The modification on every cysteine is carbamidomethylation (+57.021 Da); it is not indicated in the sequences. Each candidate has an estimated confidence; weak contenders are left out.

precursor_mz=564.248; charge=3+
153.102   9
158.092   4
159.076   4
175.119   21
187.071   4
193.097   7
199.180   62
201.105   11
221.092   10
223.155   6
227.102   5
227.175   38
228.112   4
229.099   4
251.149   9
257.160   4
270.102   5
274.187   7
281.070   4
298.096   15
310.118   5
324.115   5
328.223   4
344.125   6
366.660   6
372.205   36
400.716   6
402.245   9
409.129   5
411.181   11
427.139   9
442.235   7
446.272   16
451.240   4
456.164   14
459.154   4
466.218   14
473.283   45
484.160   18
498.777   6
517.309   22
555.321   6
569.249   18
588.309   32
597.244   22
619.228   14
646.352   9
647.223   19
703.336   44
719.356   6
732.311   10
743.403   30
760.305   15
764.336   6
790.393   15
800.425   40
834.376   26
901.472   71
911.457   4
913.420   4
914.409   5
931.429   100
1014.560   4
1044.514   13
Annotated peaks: 158.092 is y1-NH3, 175.119 is y1, 193.097 is a2, 221.092 is b2, 257.160 is y2-NH3, 274.187 is y2, 324.115 is b5^2, 344.125 is int(PMD), 402.245 is y3, 409.129 is int(ECH-H2O), 411.181 is int(CHL), 427.139 is int(ECH), 459.154 is int(PMDD), 466.218 is y8^2, 473.283 is y4, 484.160 is int(GECH), 588.309 is y5, 619.228 is a5, 647.223 is b5, 703.336 is y6, 732.311 is a6, 760.305 is b6, 764.336 is y13^2, 834.376 is y7, 913.420 is y8-H2O, 914.409 is y8-NH3, 931.429 is y8, 1044.514 is y9
Possible sequences:
#1 YGECHLPMDDAQVR, probability 99%
PTMs: only the fixed ones; Formula: C70H107N21O24S2; Matched intensity: 47%; Bond coverage: 11 of 13; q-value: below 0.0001; Species: Ruegeria pomeroyi; Neutral mass: 1689.722 Da; Order not shown by the fragments: E3-H5
Probable co-eluting peptide: LLTGPEAGITR (2+, m/z 564.32): 227.175 is b2, 328.223 is b3, 446.272 is y4, 517.309 is y5, 646.352 is y6, 743.403 is y7, 800.425 is y8, 901.472 is y9, 1014.560 is y10

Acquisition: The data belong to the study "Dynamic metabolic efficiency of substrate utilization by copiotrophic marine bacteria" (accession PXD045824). Species in the dataset: Alteromonas macleodii and Ruegeria pomeroyi DSS-3. Sample details: strain: DSS-3; material: cells; medium: acetate. Digestion of the proteins employed trypsin. Source instrument: Orbitrap Fusion.